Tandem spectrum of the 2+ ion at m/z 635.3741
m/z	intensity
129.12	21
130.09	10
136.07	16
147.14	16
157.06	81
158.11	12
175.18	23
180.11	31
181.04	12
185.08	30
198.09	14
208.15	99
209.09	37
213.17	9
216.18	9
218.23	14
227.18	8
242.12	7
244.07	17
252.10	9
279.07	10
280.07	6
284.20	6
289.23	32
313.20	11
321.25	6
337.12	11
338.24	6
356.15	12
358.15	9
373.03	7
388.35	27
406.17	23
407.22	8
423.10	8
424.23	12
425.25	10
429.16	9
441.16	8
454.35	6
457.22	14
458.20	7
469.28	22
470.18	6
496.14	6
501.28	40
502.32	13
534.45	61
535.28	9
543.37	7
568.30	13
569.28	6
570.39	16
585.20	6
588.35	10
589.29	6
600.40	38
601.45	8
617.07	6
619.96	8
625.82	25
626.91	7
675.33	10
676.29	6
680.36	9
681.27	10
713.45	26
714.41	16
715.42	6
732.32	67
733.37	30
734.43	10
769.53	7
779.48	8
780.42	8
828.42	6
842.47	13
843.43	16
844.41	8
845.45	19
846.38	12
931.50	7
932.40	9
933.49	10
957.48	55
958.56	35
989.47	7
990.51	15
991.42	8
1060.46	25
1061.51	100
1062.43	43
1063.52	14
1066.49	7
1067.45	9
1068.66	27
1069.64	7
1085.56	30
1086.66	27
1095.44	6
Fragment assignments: [(147.14, "y1 +K"), (218.23, "y2 +A"), (289.23, "y3 +A"), (388.35, "y4 +V"), (501.28, "y5 +L"), (600.40, "y6 +V"), (713.45, "y7 +L"), (842.47, "y8 +Q(deam)"), (957.48, "y9 +D"), (1085.56, "y10 +Q"), (543.37, "y10²⁺"), (185.08, "b2 +AL"), (313.20, "b3 +Q"), (129.12, "y1-H2O"), (157.06, "a2"), (502.32, "y5 13C"), (601.45, "y6 13C"), (958.56, "y9 13C"), (1086.66, "y10 13C")]
Proposed sequence: ALQDQ(deam)LVLVAAK - 95%
Mods: deamidation on Q5
Molecular formula: C57H100N14O18
Matched intensity: 30%
Bond coverage: 10 of 11
Species: Homo sapiens

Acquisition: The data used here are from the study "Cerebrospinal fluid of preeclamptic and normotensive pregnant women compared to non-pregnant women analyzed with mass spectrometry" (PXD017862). In terms of species, the sample is from Homo sapiens. Experimental condition: material: cerebrospinal fluid. Cleavage enzyme: trypsin. The mass spectrometer used was Orbitrap Fusion Lumos, with HCD as the fragmentation method. Low-resolution MS/MS; allow 0.5 m/z on fragment masses.